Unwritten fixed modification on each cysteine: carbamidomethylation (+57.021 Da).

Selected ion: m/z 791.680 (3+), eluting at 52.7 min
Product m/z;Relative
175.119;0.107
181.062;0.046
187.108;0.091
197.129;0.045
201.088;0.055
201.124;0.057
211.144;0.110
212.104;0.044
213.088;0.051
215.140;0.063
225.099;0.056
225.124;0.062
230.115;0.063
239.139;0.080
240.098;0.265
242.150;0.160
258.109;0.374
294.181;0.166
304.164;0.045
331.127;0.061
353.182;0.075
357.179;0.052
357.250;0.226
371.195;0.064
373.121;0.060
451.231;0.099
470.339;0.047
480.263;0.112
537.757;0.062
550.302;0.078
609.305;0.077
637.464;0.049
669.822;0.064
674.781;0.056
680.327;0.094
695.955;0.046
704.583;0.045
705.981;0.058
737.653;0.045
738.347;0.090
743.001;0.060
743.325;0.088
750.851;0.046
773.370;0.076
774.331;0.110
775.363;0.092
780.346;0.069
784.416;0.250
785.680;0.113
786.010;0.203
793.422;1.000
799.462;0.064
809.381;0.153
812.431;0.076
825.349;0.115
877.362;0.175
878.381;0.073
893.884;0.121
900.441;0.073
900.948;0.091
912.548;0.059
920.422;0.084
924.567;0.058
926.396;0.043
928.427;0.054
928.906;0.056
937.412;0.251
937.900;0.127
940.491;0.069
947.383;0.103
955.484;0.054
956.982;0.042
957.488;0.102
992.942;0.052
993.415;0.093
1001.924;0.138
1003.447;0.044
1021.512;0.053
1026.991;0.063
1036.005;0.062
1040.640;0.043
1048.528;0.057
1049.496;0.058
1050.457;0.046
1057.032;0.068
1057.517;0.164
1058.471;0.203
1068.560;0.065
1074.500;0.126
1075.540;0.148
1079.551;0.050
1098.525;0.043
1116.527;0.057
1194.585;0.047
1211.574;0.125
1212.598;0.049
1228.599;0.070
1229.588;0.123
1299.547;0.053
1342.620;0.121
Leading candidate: [Acetyl]-SQLESHSDQNMHQAEEWFK 80%
What each peak is: a2 = 230.115, b2-H2O = 240.098, b2 = 258.109, y2 = 294.181, int(SDQ) = 331.127, b3-H2O = 353.182, b3 = 371.195, y3 = 480.263, y8++ = 537.757, y4 = 609.305, y17+++ = 705.981, y5 = 738.347, precursor-H2O+++ = 785.680, precursor-NH3+++ = 786.010, y6 = 809.381, y13++ = 825.349, y14++ = 893.884, y7-NH3 = 920.422, b8 = 926.396, y15++ = 937.412, b16++ = 947.383, y16-NH3++ = 993.415, y16++ = 1001.924, y17++ = 1058.471, y8 = 1074.500, b11 = 1299.547

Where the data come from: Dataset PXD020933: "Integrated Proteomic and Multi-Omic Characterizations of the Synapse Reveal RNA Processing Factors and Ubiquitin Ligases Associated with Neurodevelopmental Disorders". Species listed for the study: Homo sapiens and Mus musculus. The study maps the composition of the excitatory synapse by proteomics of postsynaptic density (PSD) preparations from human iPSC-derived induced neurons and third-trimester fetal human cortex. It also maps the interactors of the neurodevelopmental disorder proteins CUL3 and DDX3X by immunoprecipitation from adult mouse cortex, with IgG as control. Experimental condition: strain: hiPSC-derived induced neurons; material: induced neurons; time: 3 weeks; extract: postsynaptic density fraction. Cleaved with trypsin. The measurements used Q Exactive as the mass spectrometer and HCD for fragmentation.